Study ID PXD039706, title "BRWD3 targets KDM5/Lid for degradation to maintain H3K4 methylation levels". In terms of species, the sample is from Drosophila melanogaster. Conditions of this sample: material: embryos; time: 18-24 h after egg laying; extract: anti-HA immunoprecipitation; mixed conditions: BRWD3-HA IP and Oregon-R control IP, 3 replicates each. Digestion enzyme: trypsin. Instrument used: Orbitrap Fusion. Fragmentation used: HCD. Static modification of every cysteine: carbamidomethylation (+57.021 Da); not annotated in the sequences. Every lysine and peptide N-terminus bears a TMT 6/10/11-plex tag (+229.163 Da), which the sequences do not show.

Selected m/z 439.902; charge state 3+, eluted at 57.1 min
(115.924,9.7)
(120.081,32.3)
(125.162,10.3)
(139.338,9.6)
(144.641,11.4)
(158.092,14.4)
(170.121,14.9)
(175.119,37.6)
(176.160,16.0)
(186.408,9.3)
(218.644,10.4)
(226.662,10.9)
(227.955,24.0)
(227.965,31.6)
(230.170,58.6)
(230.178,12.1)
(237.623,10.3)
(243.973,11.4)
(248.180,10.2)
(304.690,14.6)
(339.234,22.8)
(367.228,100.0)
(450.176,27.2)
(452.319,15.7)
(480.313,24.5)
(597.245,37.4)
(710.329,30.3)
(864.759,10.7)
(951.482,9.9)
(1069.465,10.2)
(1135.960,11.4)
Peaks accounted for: 175.12 = y1+ | 450.18 = y3+ | 597.25 = y4+ | 710.33 = y5+ | 367.23 = b1+ | 480.31 = b2+ | 304.69 = b3++ | 158.09 = y1-NH3+ | 339.23 = a1+ | 452.32 = a2+ | 120.08 = immonium F | 230.17 = whole tag
Likeliest peptide: HLQLFCDR
P(correct): 0.99
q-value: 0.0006 | Protein: DNA replication licensing factor Mcm5 (Mcm5, Q9VGW6) | Protein positions: 239-246 | Stretches of unproven order: C6-D7